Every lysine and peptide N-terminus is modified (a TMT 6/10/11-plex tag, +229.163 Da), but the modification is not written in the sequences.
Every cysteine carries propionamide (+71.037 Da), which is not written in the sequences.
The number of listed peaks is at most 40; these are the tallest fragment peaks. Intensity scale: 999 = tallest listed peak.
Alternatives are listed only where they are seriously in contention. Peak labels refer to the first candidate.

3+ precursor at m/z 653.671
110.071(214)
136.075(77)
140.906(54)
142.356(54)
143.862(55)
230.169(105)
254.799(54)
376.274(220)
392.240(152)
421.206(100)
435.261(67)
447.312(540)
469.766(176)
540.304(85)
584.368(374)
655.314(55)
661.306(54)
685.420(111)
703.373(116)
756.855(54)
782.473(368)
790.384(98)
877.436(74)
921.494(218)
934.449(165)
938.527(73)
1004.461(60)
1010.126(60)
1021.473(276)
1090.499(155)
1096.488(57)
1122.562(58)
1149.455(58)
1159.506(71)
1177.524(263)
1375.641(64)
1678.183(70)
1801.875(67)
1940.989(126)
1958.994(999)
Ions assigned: y(1) (376.27), y(2) (447.31), y(3) (584.37), y(4) (685.42), y(5) (782.47), y(6)²⁺ (435.26), y(7) (938.53), y(7)²⁺ (469.77), b(2) (540.30), b(3) (703.37), b(4) (790.38), b(5) (877.44), b(6) (934.45), b(7) (1021.47), b(8) (1090.50), b(9) (1177.52), b(11) (1375.64), b(12)²⁺ (756.86), y(7)-NH3 (921.49), b(9)-H2O (1159.51), prec (1958.99), imm(H) (110.07), imm(Y) (136.08), whole tag (230.17)
Likeliest peptide: FYYSSGSS[-18.0106]SPTHAK (75%); FYYSSGSSS[-18.0106]PTHAK (15%)
The doubt is over which residue is modified.
From protein: Claudin-11 (Cldn11, Q60771); Organism: Mus musculus

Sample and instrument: This sample is of Mus musculus origin. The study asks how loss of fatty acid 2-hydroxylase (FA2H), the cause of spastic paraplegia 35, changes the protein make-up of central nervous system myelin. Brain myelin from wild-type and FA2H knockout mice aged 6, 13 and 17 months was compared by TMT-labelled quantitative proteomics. Experimental condition: material: brain myelin; mixed conditions: wild type and FA2H knockout at 6, 13 and 17 months. Digestion: trypsin. Instrument of acquisition: LTQ Orbitrap Velos. Fragments with a clear isotope pattern were recalculated as singly charged ions.